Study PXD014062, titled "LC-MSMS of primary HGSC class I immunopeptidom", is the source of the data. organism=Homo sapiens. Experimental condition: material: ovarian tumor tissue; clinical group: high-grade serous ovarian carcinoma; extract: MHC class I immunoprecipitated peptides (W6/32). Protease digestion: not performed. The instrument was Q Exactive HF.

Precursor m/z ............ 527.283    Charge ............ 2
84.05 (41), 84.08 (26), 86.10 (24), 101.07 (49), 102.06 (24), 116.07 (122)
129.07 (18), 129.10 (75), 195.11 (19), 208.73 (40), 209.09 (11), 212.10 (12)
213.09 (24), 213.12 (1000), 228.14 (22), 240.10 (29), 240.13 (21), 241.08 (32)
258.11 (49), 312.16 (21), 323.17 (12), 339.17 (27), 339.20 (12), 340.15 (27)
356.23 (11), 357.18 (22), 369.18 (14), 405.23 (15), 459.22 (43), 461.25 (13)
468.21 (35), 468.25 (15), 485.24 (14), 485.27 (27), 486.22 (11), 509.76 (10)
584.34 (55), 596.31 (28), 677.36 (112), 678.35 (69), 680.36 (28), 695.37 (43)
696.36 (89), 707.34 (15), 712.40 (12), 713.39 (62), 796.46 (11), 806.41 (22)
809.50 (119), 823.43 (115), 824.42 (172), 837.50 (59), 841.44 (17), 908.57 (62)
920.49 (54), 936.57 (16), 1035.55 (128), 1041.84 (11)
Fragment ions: y1 (116.07) | y2 (213.12) | y7 (796.46) | b2 (258.11) | b3 (357.18) | b4 (486.22) | b6 (713.39) | b7 (841.44) | y2-H2O (195.11) | y3-H2O (323.17) | y6-NH3 (680.36) | b2-H2O (240.10) | b2-NH3 (241.08) | b3-H2O (339.17) | b3-NH3 (340.15) | b4-H2O (468.21) | b5-H2O (596.31) | b6-H2O (695.37) | b6-NH3 (696.36) | b7-H2O (823.43) | b7-NH3 (824.42) | b8-H2O (920.49) | b8-NH3++ (461.25) | a1 (101.07) | int(VQ) (228.14) | int(KVQ) (356.23) | int(EKVQ) (485.27) | Imm-E-H2O (84.05) | Imm-K-NH3 (84.08) | Imm-E (102.06)
Likeliest peptide: QEVEKVQPP
ID confidence: 99%
Also possible: none
Modified residues: none | Elemental formula: C46H76N12O16 | Calculated monoisotopic mass: 1052.5502 Da | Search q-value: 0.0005 | Source protein: NudC domain-containing protein 3 (NUDCD3, Q8IVD9) | Position in protein: 128-136 | Species: Homo sapiens | Neutral mass: 1052.551 Da